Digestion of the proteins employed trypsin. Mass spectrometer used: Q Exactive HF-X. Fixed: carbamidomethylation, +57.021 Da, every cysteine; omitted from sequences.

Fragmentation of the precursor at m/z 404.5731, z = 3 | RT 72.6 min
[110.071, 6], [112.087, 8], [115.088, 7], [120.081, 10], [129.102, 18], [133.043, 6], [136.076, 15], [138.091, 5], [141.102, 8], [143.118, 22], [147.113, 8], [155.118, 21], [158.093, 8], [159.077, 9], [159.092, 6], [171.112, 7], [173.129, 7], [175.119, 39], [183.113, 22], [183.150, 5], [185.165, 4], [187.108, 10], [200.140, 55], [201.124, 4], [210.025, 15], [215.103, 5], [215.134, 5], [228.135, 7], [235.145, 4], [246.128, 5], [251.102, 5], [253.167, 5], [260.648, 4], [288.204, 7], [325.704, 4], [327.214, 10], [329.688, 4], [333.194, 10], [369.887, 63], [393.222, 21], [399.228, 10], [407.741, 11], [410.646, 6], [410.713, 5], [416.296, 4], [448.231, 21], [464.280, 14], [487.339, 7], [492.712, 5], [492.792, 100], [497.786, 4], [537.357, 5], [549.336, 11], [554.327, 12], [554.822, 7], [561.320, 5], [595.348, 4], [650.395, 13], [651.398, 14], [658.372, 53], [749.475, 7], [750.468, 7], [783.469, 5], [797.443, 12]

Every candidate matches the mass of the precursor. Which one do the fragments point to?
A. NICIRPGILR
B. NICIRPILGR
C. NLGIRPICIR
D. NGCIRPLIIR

C = NLGIRPICIR. Totals of matched b and y ions: 5 for A, 4 for B, 12 for C and 3 for D.

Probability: 0.99
Annotated peaks: 175.119 -> y1, 288.204 -> y2, 448.231 -> y3, 561.320 -> y4, 658.372 -> y5, 329.688 -> y5²⁺, 407.741 -> y6²⁺, 464.280 -> y7²⁺, 492.792 -> y8²⁺, 549.336 -> y9²⁺, 228.135 -> b2, 651.398 -> b6, 158.093 -> y1-NH3, 797.443 -> y6-NH3, 399.228 -> y6-NH3²⁺, 200.140 -> a2, 143.118 -> LG-CO internal, 171.112 -> LG internal, 327.214 -> GIR internal, 112.087 -> imm(R-NH3), 133.043 -> imm(C(cam))